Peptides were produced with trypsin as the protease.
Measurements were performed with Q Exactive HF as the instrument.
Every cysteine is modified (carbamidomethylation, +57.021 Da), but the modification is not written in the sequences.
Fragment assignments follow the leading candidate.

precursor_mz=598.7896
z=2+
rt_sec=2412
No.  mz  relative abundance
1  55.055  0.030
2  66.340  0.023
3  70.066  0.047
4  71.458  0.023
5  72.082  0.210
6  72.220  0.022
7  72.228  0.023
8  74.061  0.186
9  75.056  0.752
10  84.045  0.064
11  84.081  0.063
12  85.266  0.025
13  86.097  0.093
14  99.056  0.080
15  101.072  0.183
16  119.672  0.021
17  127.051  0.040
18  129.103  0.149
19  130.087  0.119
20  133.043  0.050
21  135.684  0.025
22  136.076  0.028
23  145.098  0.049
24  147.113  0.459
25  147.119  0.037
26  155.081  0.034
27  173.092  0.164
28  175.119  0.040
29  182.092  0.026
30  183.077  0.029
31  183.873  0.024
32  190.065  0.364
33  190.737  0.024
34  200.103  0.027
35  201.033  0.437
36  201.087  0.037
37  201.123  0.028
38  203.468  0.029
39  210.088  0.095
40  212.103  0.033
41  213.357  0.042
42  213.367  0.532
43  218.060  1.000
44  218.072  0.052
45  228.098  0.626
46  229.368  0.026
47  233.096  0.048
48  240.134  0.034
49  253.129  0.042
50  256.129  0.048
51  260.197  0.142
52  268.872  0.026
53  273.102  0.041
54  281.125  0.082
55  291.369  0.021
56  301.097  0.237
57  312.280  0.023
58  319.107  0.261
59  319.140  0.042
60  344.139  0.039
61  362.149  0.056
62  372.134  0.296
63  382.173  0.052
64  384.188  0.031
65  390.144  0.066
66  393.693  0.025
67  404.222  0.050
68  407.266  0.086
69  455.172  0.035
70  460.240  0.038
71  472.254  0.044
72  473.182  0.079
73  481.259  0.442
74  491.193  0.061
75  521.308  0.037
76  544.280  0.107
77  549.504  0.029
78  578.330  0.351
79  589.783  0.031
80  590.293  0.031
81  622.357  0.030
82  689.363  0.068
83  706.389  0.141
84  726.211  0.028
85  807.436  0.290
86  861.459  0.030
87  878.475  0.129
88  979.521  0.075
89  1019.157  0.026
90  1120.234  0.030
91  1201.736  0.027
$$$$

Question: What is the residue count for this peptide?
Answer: The peptide has 11 residues.

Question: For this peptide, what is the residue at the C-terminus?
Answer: Residue: lysine (K).

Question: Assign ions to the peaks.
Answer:
147.113	y1+
260.197	y2+
407.266	y3+
521.308	y4+
578.330	y5+
706.389	y6+
807.436	y7+
404.222	y7++
878.475	y8+
979.521	y9+
218.060	b2+
319.107	b3+
390.144	b4+
491.193	b5+
129.103	y1-H2O+
130.087	y1-NH3+
689.363	y6-NH3+
481.259	y9-H2O++
301.097	b3-H2O+
372.134	b4-H2O+
473.182	b5-H2O+
190.065	a2+
362.149	a4+
589.783	parent-H2O++
145.098	int. TA-CO
155.081	int. TA-H2O
173.092	int. TA
319.140	int. GNF
74.061	immonium T
84.045	immonium Q-NH3
84.081	immonium K-NH3
86.097	immonium L/I
101.072	immonium Q
133.043	immonium C(cam)

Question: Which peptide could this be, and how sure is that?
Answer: GCTATQGNFLK
Estimated probability: 0.99

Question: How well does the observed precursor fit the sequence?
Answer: theoretical_mz=598.7901; error=-0.8 ppm.